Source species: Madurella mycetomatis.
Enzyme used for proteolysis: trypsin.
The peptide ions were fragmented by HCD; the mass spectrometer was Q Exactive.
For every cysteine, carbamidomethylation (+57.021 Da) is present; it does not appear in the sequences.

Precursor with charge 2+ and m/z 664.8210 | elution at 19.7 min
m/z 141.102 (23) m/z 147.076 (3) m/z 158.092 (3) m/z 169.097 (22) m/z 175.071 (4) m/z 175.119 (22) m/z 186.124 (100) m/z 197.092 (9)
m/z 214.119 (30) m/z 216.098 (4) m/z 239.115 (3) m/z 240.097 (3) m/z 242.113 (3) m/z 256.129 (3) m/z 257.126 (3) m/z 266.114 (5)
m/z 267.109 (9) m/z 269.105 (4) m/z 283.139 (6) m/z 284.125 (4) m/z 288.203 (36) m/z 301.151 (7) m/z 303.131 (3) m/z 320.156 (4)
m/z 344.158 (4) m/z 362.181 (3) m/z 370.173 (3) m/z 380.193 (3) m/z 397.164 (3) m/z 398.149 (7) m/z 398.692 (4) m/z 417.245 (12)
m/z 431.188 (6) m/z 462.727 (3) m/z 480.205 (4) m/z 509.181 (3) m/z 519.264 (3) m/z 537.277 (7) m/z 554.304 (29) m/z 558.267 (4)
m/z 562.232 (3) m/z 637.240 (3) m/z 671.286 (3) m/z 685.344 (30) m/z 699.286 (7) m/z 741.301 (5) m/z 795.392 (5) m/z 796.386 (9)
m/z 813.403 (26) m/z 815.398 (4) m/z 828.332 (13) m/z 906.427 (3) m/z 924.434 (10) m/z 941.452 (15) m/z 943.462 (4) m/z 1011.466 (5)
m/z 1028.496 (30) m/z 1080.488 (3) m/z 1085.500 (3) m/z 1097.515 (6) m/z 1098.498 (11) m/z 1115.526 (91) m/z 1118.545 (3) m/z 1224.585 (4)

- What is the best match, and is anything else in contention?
  NVSSQQMHEIR
Posterior probability: 0.99

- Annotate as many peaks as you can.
  147.076 internal-SS-CO
158.092 y1-NH3
175.071 internal-SS
175.119 y1
186.124 a2
197.092 b2-NH3
214.119 b2
216.098 internal-SQ
239.115 internal-HE-CO
257.126 internal-QQ
267.109 internal-HE
269.105 internal-MH
283.139 b3-H2O
284.125 b3-NH3
288.203 y2
301.151 b3
303.131 internal-SSQ
344.158 internal-SQQ
362.181 internal-HEI-H2O
370.173 b4-H2O
380.193 internal-HEI
397.164 internal-QMH
398.149 internal-MHE
398.692 y6-NH3(2+)
417.245 y3
431.188 internal-SSQQ
537.277 y4-NH3
554.304 y4
558.267 y9(2+)
685.344 y5
795.392 y6-H2O
813.403 y6
924.434 y7-NH3
1011.466 y8-NH3
1028.496 y8
1097.515 y9-H2O
1098.498 y9-NH3
1115.526 y9